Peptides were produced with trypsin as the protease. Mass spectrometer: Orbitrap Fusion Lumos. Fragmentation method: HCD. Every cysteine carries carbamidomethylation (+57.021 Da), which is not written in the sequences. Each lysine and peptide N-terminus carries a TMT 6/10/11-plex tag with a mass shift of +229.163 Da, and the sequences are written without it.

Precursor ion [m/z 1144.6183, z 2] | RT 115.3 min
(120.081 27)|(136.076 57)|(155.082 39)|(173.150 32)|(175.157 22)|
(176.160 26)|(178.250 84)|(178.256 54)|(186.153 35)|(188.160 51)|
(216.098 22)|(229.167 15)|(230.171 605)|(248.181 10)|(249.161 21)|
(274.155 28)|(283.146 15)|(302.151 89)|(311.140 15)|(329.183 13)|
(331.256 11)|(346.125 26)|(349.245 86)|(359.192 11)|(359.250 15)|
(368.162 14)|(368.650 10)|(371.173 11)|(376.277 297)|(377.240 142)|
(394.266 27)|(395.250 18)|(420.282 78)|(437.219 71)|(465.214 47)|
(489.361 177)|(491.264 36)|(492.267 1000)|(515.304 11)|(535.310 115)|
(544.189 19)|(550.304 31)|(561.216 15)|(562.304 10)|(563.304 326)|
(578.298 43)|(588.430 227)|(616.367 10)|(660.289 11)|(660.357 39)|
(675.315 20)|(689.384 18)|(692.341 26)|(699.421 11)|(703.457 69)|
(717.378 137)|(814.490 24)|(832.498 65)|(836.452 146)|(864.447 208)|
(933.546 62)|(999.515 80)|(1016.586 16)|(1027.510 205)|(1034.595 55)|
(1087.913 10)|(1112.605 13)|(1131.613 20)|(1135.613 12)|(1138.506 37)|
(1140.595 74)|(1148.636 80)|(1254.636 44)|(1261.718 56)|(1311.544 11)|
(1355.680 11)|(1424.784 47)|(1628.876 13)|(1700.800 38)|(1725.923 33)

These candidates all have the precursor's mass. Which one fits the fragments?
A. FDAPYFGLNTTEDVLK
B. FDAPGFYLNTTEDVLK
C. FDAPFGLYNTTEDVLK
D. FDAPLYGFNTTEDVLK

The answer is FDAPGFYLNTTEDVLK, option B.

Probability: 99%
What each peak is: imm F 120.081, imm Y 136.076, internal PG 155.082, internal NT 216.098, whole tag 230.171, internal FY-CO 283.146, internal PGF 302.151, internal FY 311.140, internal LNT 329.183, internal TED 346.125, a1 349.245, y1-NH3 359.250, internal GFY 368.162, y1 376.277, b1 377.240, internal PGFY 465.214, y2 489.361, b2 492.267, a3 535.310, b3 563.304, internal PGFYL 578.298, y3 588.430, b4 660.357, a5 689.384, internal PGFYLN 692.341, y4 703.457, b5 717.378, y5-H2O 814.490, y5 832.498, a6 836.452, b6 864.447, y6 933.546, a7 999.515, y7-H2O 1016.586, b7 1027.510, y7 1034.595, a8 1112.605, y8-NH3 1131.613, prec-H2O^2 1135.613, b8 1140.595, y8 1148.636, b9 1254.636, y9 1261.718, b10 1355.680, y10 1424.784, y12 1628.876, b13 1700.800, y13 1725.923